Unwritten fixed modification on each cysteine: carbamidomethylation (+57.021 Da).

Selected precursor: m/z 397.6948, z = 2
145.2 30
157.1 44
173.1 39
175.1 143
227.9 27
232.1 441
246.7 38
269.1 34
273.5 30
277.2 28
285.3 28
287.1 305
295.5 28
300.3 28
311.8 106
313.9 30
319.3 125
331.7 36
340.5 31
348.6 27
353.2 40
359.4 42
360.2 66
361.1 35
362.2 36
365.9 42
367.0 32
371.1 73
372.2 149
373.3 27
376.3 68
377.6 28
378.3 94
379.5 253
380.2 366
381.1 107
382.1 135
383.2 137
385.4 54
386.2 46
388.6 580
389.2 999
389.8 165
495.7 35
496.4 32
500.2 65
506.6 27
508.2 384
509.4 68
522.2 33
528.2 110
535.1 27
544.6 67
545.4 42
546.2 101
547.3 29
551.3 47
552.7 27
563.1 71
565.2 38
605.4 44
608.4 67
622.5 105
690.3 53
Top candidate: DGNLYGR
Assignment confidence: 0.90
Modifications: none
Chemical formula: C33H51N11O12
Calculated mass: 793.3719 Da
Precursor error: +4.0 ppm
Matched intensity: 38%
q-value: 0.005
Stretches of unproven order: D1-G2, L4-Y5
Annotated peaks: 157.1: y(1)-H2O, 173.1: b(2), 175.1: y(1), 232.1: y(2), 269.1: b(3)-H2O, 287.1: b(3), 311.8: y(5)^2, 382.1: b(4)-H2O, 383.2: b(4)-NH3, 388.6: p-H2O^2, 508.2: y(4), 509.4: y(4) iso1, 546.2: b(5)-NH3, 547.3: b(5)-NH3 iso1

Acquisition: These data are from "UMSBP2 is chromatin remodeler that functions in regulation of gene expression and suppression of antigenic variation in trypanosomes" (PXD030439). Sample organism: Trypanosoma brucei. Experimental condition: material: cell lysate; treatment: affinity pull-down with TbUMSBP2 bait; extract: high-salt eluate, SDS-PAGE gel band, tryptic digest. Digestion: trypsin. Acquired on LTQ Orbitrap with CID. Low-resolution MS/MS; allow 0.5 m/z on fragment masses.